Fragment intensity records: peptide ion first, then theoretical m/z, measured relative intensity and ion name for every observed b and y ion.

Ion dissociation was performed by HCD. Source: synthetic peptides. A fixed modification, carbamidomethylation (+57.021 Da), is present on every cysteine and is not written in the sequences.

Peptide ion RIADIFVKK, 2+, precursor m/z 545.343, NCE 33
147.113=4082 "y1"
275.208=4216 "y2"
358.708=214 "b6^2"
374.276=833 "y3"
456.257=4817 "b4"
521.345=280 "y4"
569.341=4441 "b5"
634.429=922 "y5"
716.409=9038 "b6"
815.477=10000 "b7"
820.493=321 "y7"
943.572=4929 "b8"

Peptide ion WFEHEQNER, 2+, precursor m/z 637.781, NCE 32
175.119=4146 "y1"
304.162=750 "y2"
334.155=2654 "b2"
406.686=7905 "y6^2"
418.204=1538 "y3"
463.198=1030 "b3"
471.207=3826 "y7^2"
544.741=6836 "y8^2"
546.263=4514 "y4"
600.257=834 "b4"
675.306=7856 "y5"
729.299=930 "b5"
812.365=8896 "y6"
857.358=305 "b6"
941.407=10000 "y7"
1088.476=3291 "y8"
1100.443=701 "b8"

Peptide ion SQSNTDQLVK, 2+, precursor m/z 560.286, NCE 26
147.113=970 "y1"
216.098=5239 "b2"
246.181=525 "y2"
303.130=608 "b3"
359.265=303 "y3"
409.224=30 "y7^2"
417.173=95 "b4"
452.740=29 "y8^2"
487.324=415 "y4"
516.770=309 "y9^2"
518.221=102 "b5"
602.351=624 "y5"
633.247=69 "b6"
703.398=1001 "y6"
761.306=37 "b7"
817.441=1599 "y7"
874.390=147 "b8"
904.473=10000 "y8"
973.458=219 "b9"

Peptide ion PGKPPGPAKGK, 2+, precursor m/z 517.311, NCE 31
147.113=749 "y1"
155.081=840 "b2"
204.134=758 "y2"
283.176=4448 "b3"
327.700=168 "y7^2"
332.229=160 "y3"
376.227=2771 "y8^2"
380.229=774 "b4"
415.748=313 "b9^2"
440.274=851 "y9^2"
444.259=259 "b10^2"
468.785=435 "y10^2"
500.319=142 "y5"
557.341=471 "y6"
654.393=1777 "y7"
702.393=173 "b8"
751.446=10000 "y8"
830.488=468 "b9"
936.562=289 "y10"

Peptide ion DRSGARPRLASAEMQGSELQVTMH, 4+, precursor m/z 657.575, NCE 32
156.077=10000 "y1"
287.117=859 "y2"
388.165=1447 "y3"
413.562=218 "b12^3"
456.576=1573 "b13^3"
487.226=1041 "b5"
487.233=1041 "y4"
500.256=1135 "b14^3"
542.943=3008 "b15^3"
561.950=1434 "b16^3"
590.960=944 "b17^3"
615.292=729 "y5"
633.974=3469 "b18^3"
662.324=349 "y18^3"
671.669=1259 "b19^3"
684.361=1846 "b13^2"
714.355=2213 "b20^3"
714.358=2213 "y19^3"
728.376=1108 "y6"
749.881=1132 "b14^2"
781.061=596 "b22^3"
842.421=498 "b16^2"
944.456=720 "y17^2"
1001.472=1356 "y9"

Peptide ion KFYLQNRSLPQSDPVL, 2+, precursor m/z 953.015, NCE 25
231.170=148 "y2"
276.171=339 "b2"
328.223=3936 "y3"
439.234=282 "b3"
443.250=459 "y4"
530.282=239 "y5"
552.318=304 "b4"
658.341=104 "y6"
680.377=158 "b5"
688.378=809 "b11^2"
731.894=815 "b12^2"
755.393=4453 "y7"
789.407=10000 "b13^2"
837.934=1196 "b14^2"
868.477=208 "y8"
887.468=6040 "b15^2"
888.968=210 "y15^2"
950.521=289 "b7"
1037.553=288 "b8"
1111.611=262 "y10"
1150.637=3479 "b9"
1225.654=194 "y11"
1353.712=156 "y12"
1375.748=280 "b11"
1462.780=138 "b12"
1466.796=130 "y13"
1577.807=538 "b13"

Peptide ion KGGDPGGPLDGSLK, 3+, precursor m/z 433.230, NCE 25
147.113=731 "y1"
186.124=38 "b2"
228.116=1394 "b5^2"
243.145=52 "b3"
256.627=1910 "b6^2"
260.142=41 "y5^2"
260.197=266 "y2"
285.138=693 "b7^2"
316.684=35 "y6^2"
333.664=715 "b8^2"
347.229=158 "y3"
358.172=3818 "b4"
365.211=8384 "y7^2"
390.206=90 "b9^2"
393.721=1406 "y8^2"
404.250=1698 "y4"
422.232=35 "y9^2"
447.719=77 "b10^2"
455.225=60 "b5"
470.759=993 "y10^2"
476.230=357 "b11^2"
512.246=2222 "b6"
519.277=5186 "y5"
556.783=30 "y12^2"
569.268=10000 "b7"
585.293=64 "y13^2"
632.361=4009 "y6"
666.321=42 "b8"
729.414=2896 "y7"
779.405=121 "b9"
786.436=837 "y8"
843.457=453 "y9"